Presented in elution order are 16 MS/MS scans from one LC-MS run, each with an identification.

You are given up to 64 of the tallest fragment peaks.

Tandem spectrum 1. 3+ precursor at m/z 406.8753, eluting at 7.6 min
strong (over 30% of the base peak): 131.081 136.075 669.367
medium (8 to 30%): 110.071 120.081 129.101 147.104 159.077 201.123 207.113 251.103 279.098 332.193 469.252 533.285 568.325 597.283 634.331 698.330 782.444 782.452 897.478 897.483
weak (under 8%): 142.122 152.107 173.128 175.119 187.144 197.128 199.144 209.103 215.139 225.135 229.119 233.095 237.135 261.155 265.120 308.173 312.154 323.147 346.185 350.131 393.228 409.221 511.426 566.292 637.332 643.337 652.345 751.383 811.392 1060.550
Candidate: SAYDLTVHANK
ID confidence: high, 99%
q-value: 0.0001
Assignments:
mz,ion
131.081,y2²⁺
136.075,immonium Y
669.367,y6
159.077,b2
469.252,y4
897.478,y8
782.452,y7
279.098,int YD
201.123,int TV
251.103,int YD-CO
129.101,y1-H2O
568.325,y5
110.071,immonium H
332.193,y3
261.155,y2
1060.550,y9
187.144,int LT-CO
209.103,int HA
409.221,int TVHA
566.292,y10²⁺
652.345,y6-NH3
229.119,int DL
215.139,int LT
323.147,int HAN
173.128,int TV-CO
308.173,int VHA
237.135,int VH
197.128,int LT-H2O

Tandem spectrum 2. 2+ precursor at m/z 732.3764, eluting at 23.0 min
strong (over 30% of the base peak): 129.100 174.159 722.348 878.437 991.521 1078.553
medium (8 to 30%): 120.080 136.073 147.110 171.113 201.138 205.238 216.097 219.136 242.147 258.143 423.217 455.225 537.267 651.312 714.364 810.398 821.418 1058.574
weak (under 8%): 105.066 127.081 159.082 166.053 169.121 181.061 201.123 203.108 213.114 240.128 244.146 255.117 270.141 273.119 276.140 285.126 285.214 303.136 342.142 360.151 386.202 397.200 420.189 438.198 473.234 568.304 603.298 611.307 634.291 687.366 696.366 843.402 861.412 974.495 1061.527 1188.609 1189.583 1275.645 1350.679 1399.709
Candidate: LGSQSLGVANNFEK
ID confidence: high, 99%
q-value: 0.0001
Assignments:
mz,ion
878.437,y8
722.348,y6
1078.553,y10
991.521,y9
171.113,b2
147.110,y1
821.418,y7
651.312,y5
216.097,int SQ
258.143,b3
537.267,y4
423.217,y3
120.080,immonium F
455.225,b5-H2O
1188.609,b12
861.412,y8-NH3
974.495,y9-NH3
1061.527,y10-NH3
1350.679,y13
1189.583,y11-NH3
473.234,b5
201.123,int SL
634.291,y5-NH3
386.202,b4
360.151,int GSQS
273.119,int GSQ
1275.645,y12-H2O
568.304,b6-H2O

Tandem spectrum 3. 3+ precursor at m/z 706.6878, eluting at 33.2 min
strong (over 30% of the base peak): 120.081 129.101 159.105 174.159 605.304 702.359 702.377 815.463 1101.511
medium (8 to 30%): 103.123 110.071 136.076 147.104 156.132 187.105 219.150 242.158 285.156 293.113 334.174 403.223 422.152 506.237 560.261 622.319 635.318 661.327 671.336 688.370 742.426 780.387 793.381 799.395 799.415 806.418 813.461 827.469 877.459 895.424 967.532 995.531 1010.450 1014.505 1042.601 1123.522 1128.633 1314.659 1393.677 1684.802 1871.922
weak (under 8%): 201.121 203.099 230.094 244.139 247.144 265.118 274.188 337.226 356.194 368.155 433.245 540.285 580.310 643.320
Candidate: RSFDVPPPVIDDASPYSQK
ID confidence: high, 99%
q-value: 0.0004
Assignments:
mz,ion
129.101,y1-H2O
605.304,b5
120.081,immonium F
702.359,b6
136.076,immonium Y
506.237,b4
622.319,y5
995.531,b9
187.105,b3-H2O²⁺
1010.450,y9
1123.522,y10
799.415,b7
661.327,b12-NH3²⁺
895.424,y8
967.532,a9
780.387,y7
244.139,b2
Apparently also in the isolation window: SVFVVGVDNVSSQQMHEVR, charge 3, m/z 706.35; its peaks: y2 274.188, b3 334.174, b4 433.245, y4 540.285, y9 1101.511, y15 1684.802

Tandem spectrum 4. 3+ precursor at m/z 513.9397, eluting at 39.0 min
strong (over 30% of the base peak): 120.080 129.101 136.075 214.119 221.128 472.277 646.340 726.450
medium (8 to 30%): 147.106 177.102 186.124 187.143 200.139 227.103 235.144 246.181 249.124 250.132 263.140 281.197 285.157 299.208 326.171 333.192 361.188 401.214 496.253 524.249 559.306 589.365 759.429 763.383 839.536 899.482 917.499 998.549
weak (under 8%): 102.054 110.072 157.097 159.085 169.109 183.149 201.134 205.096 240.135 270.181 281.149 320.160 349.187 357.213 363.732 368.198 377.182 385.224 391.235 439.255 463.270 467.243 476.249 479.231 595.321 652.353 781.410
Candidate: FGGVYVGTLSSPEVK
ID confidence: high, 99%
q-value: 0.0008
Assignments:
mz,ion
120.080,immonium F
646.340,y6
129.101,y1-H2O
472.277,y4
136.075,immonium Y
214.119,int GGV
899.482,y9-H2O
263.140,int VY
246.181,y2
227.103,int PE
559.306,y5
496.253,a5
759.429,y7
524.249,b5
333.192,a4
235.144,int VY-CO
917.499,y9
326.171,int PEV
361.188,b4
177.102,a2
998.549,y10-H2O
763.383,b8-H2O
205.096,b2
377.182,int GGVY
102.054,immonium E
320.160,int GVY
357.213,y3-H2O
157.097,int GV

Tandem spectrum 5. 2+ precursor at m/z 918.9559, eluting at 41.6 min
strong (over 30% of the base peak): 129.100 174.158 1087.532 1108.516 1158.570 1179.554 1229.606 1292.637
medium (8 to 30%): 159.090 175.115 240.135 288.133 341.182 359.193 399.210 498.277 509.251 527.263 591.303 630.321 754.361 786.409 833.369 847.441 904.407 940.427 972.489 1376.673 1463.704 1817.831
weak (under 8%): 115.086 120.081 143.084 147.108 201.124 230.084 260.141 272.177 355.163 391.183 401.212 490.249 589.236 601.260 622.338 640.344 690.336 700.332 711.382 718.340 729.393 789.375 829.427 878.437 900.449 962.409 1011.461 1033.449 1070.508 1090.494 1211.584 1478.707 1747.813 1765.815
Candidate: GTVTWIAPAGEYTVDEK
ID confidence: high, 99%
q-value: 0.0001
Assignments:
mz,ion
1108.516,y10
1179.554,y11
1292.637,y12
527.263,b5-H2O
754.361,y6
940.427,y8
159.090,immonium W
341.182,b4-H2O
591.303,y5
359.193,b4
240.135,b3-H2O
640.344,b6-H2O
1090.494,y10-H2O
1011.461,y9
1478.707,y13
711.382,b7-H2O
729.393,b7
355.163,int PAGE
391.183,y3
490.249,y4

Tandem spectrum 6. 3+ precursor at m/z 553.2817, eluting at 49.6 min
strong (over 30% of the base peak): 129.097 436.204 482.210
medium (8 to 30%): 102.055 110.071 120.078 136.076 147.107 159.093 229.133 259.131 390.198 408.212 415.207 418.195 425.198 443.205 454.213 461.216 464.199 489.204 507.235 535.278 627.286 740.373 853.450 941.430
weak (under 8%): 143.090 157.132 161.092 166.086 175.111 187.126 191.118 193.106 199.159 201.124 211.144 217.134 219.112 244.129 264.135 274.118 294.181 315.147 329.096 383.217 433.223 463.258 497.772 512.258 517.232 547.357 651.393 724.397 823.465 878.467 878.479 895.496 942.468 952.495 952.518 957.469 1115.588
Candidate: IDWQYVIIDEAHR
ID confidence: high, 99%
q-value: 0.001
Assignments:
mz,ion
136.076,immonium Y
159.093,immonium W
853.450,y7
740.373,y6
110.071,immonium H
102.055,immonium E
627.286,y5
1115.588,y9
201.124,a2
512.258,y4
952.518,y8
383.217,y3

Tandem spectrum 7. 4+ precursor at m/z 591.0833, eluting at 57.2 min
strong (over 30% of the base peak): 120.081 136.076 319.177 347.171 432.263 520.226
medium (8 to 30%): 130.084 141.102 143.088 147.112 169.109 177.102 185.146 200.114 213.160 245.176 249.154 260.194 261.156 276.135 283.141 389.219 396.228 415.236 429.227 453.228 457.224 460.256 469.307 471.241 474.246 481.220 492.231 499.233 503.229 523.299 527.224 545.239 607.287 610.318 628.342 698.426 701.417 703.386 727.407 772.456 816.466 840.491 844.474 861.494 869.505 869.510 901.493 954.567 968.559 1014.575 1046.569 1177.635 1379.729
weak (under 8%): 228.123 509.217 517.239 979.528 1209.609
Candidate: TTYISQRPVYLGLPANLVDLK
ID confidence: fairly high, 90%
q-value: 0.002
Assignments:
mz,ion
136.076,immonium Y
869.510,y8
474.246,b8²⁺
260.194,y2
701.417,y6
772.456,y7
147.112,y1
130.084,y1-NH3
1379.729,b12
1046.569,b9
1209.609,b10

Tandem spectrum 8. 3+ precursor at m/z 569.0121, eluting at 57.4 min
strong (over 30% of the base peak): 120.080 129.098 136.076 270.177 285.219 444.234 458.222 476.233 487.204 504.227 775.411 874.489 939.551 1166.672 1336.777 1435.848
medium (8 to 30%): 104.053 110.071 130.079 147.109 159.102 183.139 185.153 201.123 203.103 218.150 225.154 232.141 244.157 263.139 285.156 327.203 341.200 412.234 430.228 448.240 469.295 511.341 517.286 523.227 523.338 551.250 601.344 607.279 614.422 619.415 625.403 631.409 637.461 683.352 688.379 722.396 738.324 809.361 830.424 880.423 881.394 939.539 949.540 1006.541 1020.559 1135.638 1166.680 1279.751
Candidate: VGIVGIGGIGHMGILLAK
ID confidence: fairly high, 90%
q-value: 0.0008
Assignments:
mz,ion
1336.777,y14
1166.672,y12
270.177,b3
1435.848,y15
110.071,immonium H
218.150,y2
1279.751,y13
201.123,y2-NH3
939.539,y9
614.422,y6
104.053,immonium M

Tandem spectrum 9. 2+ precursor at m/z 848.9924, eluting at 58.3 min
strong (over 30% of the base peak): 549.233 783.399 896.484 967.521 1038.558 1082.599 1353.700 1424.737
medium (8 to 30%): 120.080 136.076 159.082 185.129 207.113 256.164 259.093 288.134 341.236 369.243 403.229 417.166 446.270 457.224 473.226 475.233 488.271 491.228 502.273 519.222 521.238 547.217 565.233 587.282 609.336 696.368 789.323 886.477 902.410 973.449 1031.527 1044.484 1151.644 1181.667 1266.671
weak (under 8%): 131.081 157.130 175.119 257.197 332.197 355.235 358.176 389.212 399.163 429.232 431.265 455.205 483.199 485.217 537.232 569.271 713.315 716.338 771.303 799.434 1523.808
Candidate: ALAIFVPVPSLAAYHK
ID confidence: fairly high, 90%
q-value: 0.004
Assignments:
mz,ion
1082.599,y10
967.521,y9-H2O
886.477,y8
256.164,b3
1181.667,y11
185.129,b2
136.076,immonium Y
369.243,b4
120.080,immonium F
332.197,int AIF
431.265,int AIFV

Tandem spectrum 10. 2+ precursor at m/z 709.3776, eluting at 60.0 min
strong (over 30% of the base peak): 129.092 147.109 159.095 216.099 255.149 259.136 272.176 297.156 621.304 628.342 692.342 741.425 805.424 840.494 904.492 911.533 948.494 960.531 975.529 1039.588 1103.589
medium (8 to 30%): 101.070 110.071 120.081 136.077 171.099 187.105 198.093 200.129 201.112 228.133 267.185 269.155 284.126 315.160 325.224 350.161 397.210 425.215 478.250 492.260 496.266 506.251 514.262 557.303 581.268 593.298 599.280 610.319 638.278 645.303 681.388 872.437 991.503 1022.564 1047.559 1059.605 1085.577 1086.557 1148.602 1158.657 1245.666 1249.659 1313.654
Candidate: GASVQAVLAELM[Oxidation]GR
ID confidence: high, 99%
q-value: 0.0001
Assignments:
mz,ion
805.424,y7
1039.588,b11
692.342,y6
911.533,y9-CH4SO
975.529,y9
741.425,y7-CH4SO
1103.589,y10
904.492,y8
840.494,y8-CH4SO
628.342,y6-CH4SO
297.156,b4-H2O
216.099,b3
621.304,y5
101.070,a2
557.303,y5-CH4SO
1085.577,y10-H2O
1086.557,y10-NH3
492.260,y4
514.262,b6
425.215,b5-H2O

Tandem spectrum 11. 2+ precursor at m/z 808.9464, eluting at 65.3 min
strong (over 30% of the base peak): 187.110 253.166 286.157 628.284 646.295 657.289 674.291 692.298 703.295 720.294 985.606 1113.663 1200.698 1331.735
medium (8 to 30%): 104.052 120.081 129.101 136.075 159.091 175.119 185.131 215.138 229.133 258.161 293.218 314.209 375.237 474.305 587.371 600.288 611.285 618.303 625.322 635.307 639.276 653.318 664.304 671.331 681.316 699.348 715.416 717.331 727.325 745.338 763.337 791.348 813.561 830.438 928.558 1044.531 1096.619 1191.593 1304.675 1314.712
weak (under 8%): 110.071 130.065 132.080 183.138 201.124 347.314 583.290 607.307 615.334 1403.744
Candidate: VWMSQGDIILVSLR
ID confidence: high, 99%
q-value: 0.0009
Assignments:
mz,ion
1200.698,y11
1331.735,y12
286.157,b2
985.606,y9
1113.663,y10
258.161,a2
813.561,y7
159.091,immonium W
375.237,y3
175.119,y1
474.305,y4
104.052,immonium M
1314.712,y12-NH3

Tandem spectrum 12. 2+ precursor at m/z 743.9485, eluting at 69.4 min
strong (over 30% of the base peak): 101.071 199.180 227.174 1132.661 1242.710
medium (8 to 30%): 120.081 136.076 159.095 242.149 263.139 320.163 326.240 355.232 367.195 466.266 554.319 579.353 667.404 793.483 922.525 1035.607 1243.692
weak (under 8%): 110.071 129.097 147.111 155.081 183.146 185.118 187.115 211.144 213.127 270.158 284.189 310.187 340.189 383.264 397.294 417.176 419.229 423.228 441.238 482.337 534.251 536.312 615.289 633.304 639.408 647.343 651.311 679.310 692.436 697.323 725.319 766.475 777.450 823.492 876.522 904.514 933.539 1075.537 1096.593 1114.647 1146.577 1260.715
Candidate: IIQPLETLLVGYK
ID confidence: high, 99%
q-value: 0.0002
Assignments:
mz,ion
1132.661,y10
1242.710,y11-H2O
199.180,a2
227.174,b2
101.071,immonium Q
793.483,y7
922.525,y8
320.163,int VGY
667.404,int PLETLL
1243.692,y11-NH3
367.195,y3
1035.607,y9
466.266,y4
579.353,y5
136.076,immonium Y
554.319,int PLETL
355.232,b3
242.149,int IQ
147.111,y1
692.436,y6
383.264,int LLVG
340.189,int PLE
1260.715,y11
211.144,int PL
777.450,b7-H2O
904.514,y8-H2O
1114.647,y10-H2O

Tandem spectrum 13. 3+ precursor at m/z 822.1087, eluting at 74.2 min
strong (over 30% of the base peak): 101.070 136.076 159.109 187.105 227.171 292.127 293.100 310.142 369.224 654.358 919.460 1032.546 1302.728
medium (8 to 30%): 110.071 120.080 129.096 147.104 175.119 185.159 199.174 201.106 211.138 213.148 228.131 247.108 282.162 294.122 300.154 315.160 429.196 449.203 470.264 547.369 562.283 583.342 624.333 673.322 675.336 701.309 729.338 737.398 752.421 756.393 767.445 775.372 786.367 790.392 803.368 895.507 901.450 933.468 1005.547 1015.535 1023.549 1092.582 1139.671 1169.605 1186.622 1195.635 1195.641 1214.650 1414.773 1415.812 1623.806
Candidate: EAVELPLVQADLYQQIGIDPPR
ID confidence: fairly high, 90%
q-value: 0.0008
Assignments:
mz,ion
369.224,y3
310.142,int DPP
136.076,immonium Y
101.070,immonium Q
654.358,y6
1005.547,y9-H2O
624.333,int PLVQAD
175.119,y1
767.445,y7
1169.605,y10-NH3
895.507,y8
1023.549,y9
429.196,b4
300.154,b3
1186.622,y10
752.421,b7

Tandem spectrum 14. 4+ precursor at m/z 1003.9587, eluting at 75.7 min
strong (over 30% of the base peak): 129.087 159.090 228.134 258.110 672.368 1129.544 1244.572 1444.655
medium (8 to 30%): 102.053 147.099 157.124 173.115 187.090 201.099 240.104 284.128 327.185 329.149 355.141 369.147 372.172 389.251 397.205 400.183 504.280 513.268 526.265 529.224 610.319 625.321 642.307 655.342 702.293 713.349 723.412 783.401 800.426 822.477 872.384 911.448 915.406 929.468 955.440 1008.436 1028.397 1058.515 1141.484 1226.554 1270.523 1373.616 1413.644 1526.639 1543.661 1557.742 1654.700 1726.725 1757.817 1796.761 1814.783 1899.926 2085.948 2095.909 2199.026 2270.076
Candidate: QGWGDDEKELEQEQAAIADAAAELAEDAEEQPADNKK
ID confidence: fairly high, 90%
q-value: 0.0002
Assignments:
mz,ion
672.368,y6
1444.655,y13
258.110,int EQ
1129.544,y10
159.090,immonium W
1244.572,y11
1373.616,y12
2085.948,y20
1028.397,b9-NH3
1141.484,b10-NH3
1726.725,b15-NH3
1796.761,b16-H2O
783.401,y7-NH3
929.468,y8
1557.742,y14
1270.523,b11-NH3
1058.515,y9
526.265,int PADNK
1814.783,b16
655.342,y6-NH3
1654.700,b14-H2O
389.251,y3
2199.026,y21
372.172,b3
2095.909,b19-H2O
400.183,int EQAA
2270.076,y22
1526.639,b13-H2O
911.448,y8-H2O
872.384,b15²⁺
355.141,b3-NH3
800.426,y7
955.440,b17-H2O²⁺
1757.817,y16
504.280,y4
1226.554,y11-H2O

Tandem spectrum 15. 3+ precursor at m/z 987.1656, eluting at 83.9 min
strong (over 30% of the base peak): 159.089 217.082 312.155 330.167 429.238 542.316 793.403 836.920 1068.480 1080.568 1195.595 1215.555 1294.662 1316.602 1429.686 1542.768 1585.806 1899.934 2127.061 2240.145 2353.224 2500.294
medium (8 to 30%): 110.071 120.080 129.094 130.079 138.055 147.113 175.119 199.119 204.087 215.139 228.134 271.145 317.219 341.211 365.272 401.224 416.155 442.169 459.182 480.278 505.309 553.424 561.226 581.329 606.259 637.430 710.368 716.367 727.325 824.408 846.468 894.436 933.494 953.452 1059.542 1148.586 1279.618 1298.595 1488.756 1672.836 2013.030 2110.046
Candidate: TDGNAFLINLIDSPGHVDFSSEVTAALR
ID confidence: high, 99%
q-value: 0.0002
Assignments:
mz,ion
1195.595,y11
793.403,y15²⁺
1294.662,y12
836.920,y16²⁺
1585.806,y15
1080.568,y10
217.082,b2
120.080,immonium F
933.494,y9
894.436,y17²⁺
459.182,b5
716.367,y13²⁺
1672.836,y16
2110.046,y20-H2O
1488.756,y14
824.408,b16-H2O²⁺
846.468,y8
175.119,y1
1059.542,b10
110.071,immonium H
606.259,b6
Apparently also in the isolation window: DTLVLLTFDENETYGIK, charge 2, m/z 986.00; its peaks: y1 147.113, y3 317.219, b3 330.167, y4 480.278, b5 542.316, y5 581.329, y6 710.368, y8 953.452, y9 1068.480, y10 1215.555, y11 1316.602, y12 1429.686, y13 1542.768

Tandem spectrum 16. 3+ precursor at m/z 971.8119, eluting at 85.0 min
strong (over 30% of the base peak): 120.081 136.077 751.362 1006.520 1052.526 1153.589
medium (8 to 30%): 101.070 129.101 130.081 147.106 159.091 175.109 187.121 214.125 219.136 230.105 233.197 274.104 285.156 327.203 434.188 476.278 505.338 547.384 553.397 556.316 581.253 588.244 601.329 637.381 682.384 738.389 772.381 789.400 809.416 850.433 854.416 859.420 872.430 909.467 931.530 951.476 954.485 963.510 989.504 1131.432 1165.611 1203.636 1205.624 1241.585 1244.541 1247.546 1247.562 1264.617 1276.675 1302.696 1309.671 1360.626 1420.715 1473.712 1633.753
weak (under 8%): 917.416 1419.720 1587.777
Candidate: SDAAGWWVGIYNGVQGVFPGNYVELSK
ID confidence: fairly high, 90%
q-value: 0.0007
Assignments:
mz,ion
1006.520,y9
1153.589,y10
120.081,immonium F
136.077,immonium Y
1309.671,y12
129.101,y1-H2O
159.091,immonium W
909.467,y8
588.244,b6
1420.715,y13-NH3
476.278,y4
989.504,y9-NH3
274.104,b3
101.070,immonium Q
738.389,y6
285.156,int GVQ
1419.720,y13-H2O

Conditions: Proteolytic enzyme: trypsin.